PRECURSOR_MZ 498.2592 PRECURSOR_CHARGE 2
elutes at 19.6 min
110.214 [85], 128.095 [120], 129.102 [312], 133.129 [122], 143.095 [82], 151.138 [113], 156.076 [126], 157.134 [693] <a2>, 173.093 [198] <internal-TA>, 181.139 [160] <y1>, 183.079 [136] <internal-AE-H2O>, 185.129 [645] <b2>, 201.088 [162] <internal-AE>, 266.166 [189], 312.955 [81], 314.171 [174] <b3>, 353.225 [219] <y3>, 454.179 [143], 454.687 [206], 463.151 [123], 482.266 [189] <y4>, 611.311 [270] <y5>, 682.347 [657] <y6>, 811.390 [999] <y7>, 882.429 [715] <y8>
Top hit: LAEAEETAR[Label:13C(6)]
Assignment confidence: 0.99
Theoretical neutral mass: 994.5027 Da
Precursor error: +1.2 ppm
Matched intensity: 75%
Bonds covered: 7 of 8
Protein: Cell cycle and apoptosis regulator protein 2 (CCAR2, Q8N163)
Observed mass: 994.504 Da
Stretches of unproven order: T7-A8

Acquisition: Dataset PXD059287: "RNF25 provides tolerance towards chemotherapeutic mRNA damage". Source species: Homo sapiens. The study asks how cells tolerate RNA damage caused by the chemotherapeutic nucleoside analogue azacytidine, and identifies RNF25 as a resistance factor and GCN1/GCN2 as mediators of the integrated stress response. Triple-SILAC-labelled HAP1 cells of different genotypes (control AAVS, RNF25, GCN1 or GCN2 knockout) were treated with cytidine or azacytidine for 4 hours. Labels were pooled, and ubiquitylome (diGly) and phosphoproteome enrichments were analysed. The sample: strain: HAP1; material: cells; dose: 5 µM; time: 4 hours; extract: diGly (ubiquitin remnant) peptide enrichment. Protease: trypsin. Instrument: Q Exactive Plus; fragmentation: HCD.